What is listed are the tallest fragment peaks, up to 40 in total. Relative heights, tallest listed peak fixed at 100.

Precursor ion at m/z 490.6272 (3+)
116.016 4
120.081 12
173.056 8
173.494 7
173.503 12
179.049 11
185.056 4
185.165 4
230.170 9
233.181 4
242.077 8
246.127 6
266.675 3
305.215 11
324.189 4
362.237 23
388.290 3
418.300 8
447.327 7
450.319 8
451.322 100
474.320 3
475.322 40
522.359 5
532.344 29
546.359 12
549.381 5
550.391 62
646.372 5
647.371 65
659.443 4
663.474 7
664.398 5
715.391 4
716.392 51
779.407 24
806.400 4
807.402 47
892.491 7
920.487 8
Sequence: (tmtpro)-GLGDC(cam)LVK(tmtpro) [99%]
Modified residues: a TMTpro tag on the N-terminus, carbamidomethylation on C5 and a TMTpro tag on K8 | Protein match: ADP/ATP translocase 2 (Slc25a5, P51881) | Precursor neutral mass: 1468.860 Da | Residues the ladder does not order: none
Peak identities: GD internal 173.06, intact tag 305.22, b1 362.24, a2 447.33, y1 451.32, b2 475.32, b3 532.34, y2 550.39, b4 647.37, y3 663.47, a5 779.41, b5 807.40, a6 892.49, b6 920.49

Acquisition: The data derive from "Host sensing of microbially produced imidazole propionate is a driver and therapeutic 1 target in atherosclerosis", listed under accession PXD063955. Origin (species): Mus musculus. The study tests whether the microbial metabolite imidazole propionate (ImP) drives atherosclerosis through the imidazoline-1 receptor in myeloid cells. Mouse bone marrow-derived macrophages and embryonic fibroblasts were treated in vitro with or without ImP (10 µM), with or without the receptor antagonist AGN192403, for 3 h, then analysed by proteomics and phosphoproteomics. The peptides result from digestion with trypsin. For these measurements the instrument was Orbitrap Fusion and fragmentation was done by HCD.